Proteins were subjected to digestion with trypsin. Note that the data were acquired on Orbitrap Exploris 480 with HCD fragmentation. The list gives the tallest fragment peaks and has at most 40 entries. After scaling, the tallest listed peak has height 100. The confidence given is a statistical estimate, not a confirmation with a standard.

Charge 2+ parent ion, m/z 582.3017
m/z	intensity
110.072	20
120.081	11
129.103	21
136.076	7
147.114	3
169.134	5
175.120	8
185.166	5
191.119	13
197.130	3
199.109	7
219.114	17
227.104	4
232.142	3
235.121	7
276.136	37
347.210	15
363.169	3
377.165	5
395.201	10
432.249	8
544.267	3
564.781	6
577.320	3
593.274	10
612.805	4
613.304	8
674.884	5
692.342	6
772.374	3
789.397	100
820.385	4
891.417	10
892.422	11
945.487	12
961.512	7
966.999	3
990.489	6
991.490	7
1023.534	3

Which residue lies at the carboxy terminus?
Arginine, written R.

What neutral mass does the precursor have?
The value is 1162.589 Da, the product of (m/z − 1.00728) and 2.

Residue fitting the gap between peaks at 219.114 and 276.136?
It works out to 57.022, which fits glycine (G) (residue mass 57.021).

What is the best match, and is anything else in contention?
- AFGVPVTMEGR (99%)

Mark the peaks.
m/z 120.081: immonium F
m/z 169.134: VP-CO internal
m/z 175.120: y1
m/z 191.119: a2
m/z 197.130: VP internal
m/z 219.114: b2
m/z 232.142: y2
m/z 276.136: b3
m/z 395.201: y7++
m/z 593.274: y5
m/z 692.342: y6
m/z 772.374: y7-NH3
m/z 789.397: y7
m/z 945.487: y9